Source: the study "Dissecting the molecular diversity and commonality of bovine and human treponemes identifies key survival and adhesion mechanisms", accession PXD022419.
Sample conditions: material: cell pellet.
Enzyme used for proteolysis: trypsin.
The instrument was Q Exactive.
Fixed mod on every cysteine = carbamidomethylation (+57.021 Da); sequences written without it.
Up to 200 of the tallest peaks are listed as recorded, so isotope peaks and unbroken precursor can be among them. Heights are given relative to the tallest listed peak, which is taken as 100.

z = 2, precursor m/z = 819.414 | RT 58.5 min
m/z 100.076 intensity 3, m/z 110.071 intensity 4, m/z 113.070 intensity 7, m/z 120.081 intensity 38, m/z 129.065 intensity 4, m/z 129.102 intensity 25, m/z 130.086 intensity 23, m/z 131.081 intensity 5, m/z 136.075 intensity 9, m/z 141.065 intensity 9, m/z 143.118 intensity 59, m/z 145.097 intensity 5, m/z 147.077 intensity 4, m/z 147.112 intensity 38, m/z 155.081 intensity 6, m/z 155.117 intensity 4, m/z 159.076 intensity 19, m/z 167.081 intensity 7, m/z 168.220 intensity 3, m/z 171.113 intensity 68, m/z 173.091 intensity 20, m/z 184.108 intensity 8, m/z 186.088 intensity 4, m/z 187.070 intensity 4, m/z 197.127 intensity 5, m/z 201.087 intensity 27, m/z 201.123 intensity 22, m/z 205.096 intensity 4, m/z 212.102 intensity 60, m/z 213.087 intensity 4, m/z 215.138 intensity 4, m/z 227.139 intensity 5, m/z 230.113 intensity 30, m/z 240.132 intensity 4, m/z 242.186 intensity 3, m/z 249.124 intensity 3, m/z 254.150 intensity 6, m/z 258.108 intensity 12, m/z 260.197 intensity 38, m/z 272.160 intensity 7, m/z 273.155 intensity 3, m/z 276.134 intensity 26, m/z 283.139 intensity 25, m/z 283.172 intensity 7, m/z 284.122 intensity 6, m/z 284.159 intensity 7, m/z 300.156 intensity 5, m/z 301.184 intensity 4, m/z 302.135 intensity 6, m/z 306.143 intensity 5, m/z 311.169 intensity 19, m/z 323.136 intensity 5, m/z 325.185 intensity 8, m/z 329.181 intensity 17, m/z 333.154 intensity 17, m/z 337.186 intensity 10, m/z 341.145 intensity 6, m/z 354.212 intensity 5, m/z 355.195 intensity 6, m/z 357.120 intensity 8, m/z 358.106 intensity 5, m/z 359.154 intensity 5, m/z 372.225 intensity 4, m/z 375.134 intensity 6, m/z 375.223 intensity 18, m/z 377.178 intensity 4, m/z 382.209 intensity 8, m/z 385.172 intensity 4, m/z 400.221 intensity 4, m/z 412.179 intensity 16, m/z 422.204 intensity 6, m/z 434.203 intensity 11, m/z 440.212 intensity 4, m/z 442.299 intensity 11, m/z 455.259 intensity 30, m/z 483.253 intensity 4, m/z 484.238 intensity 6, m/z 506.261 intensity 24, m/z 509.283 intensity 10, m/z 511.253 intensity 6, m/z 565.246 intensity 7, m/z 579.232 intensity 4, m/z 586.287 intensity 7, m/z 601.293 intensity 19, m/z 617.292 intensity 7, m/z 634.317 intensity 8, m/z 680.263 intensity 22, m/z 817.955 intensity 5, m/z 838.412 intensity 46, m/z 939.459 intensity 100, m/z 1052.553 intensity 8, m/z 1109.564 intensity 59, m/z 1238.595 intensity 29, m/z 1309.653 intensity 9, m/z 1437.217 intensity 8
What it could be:
1. VAGTAEGITGFQMDIK [98%]
Mods: none
Formula: C71H116N18O24S
Calculated monoisotopic mass: 1636.8131 Da
Intensity explained: 74%
Bonds covered: 12 of 15
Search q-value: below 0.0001
Measured neutral mass: 1636.813 Da
Order not fixed by the main ion series: V1-A2, G3-T4, G10-F11
Interpreted peaks:
120.081  immonium F
129.065  internal AG
129.102  y1-H2O
130.086  y1-NH3
131.081  internal GT-CO
141.065  internal GT-H2O
143.118  a2
145.097  internal TA-CO
147.112  y1
155.081  internal TA-H2O
159.076  internal GT
171.113  b2
173.091  internal TA
187.070  internal EG
197.127  internal IT-H2O
201.087  internal AE
205.096  internal GF
212.102  internal AGT-H2O
215.138  internal IT
230.113  internal AGT
242.186  y2-H2O
254.150  internal GIT-H2O
258.108  internal AEG
260.197  y2
272.160  internal GIT
276.134  internal FQ
284.122  internal TAE-H2O
300.156  internal EGI
301.184  a4
302.135  internal TAE
306.143  internal TGF
311.169  b4-H2O
329.181  b4
333.154  internal GFQ
359.154  internal GTAE
372.225  a5
375.134  internal QMD
375.223  y3
382.209  b5-H2O
400.221  b5
434.203  internal TGFQ
506.261  y4
511.253  b6-H2O
586.287  b7
617.292  y5-NH3
634.317  y5
838.412  y7
939.459  y8
1052.553  y9
1109.564  y10
1238.595  y11
1309.653  y12